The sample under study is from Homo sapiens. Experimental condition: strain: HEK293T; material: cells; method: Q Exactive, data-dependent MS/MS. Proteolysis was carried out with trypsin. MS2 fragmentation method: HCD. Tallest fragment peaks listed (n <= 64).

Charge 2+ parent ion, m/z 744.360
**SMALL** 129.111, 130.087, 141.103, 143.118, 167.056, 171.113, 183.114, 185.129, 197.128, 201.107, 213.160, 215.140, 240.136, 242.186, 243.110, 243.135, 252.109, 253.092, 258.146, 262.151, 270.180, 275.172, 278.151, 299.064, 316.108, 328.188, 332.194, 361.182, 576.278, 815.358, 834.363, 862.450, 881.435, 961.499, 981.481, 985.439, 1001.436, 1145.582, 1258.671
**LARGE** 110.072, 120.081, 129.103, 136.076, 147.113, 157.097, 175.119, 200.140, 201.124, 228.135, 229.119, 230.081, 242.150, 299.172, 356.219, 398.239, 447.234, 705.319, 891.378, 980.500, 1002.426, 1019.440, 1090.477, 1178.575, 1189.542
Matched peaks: 175.119 y(1) +R, 262.151 y(2) +S, 447.234 y(4) +NA, 576.278 y(5) +E, 705.319 y(6) +E, 834.363 y(7) +E, 891.378 y(8) +G, 1019.440 y(9) +Q, 1090.477 y(10) +A, 1189.542 y(11) +V, 157.097 b(1) +[+43.0058]-L, 228.135 b(2) +A, 299.172 b(3) +A, 398.239 b(4) +V, 1001.436 y(9)-H2O, 1002.426 y(9)-NH3, 129.103 a(1), 200.140 a(2), 143.118 internal-AV-CO, 171.113 internal-AV, 242.150 internal-AAV
Call: [+43.0058]-LAAVAQGEEENASR
Conf.: 0.99
Could also be: none in contention
Mods: carbamylation on the N-terminus
Molecular formula: C59H98N20O25
Intensity explained: 65%
Protein: GRIP and coiled-coil domain-containing protein 2 (GCC2, Q8IWJ2)
Observed mass: 1486.705 Da
Residues the ladder does not order: N11-A12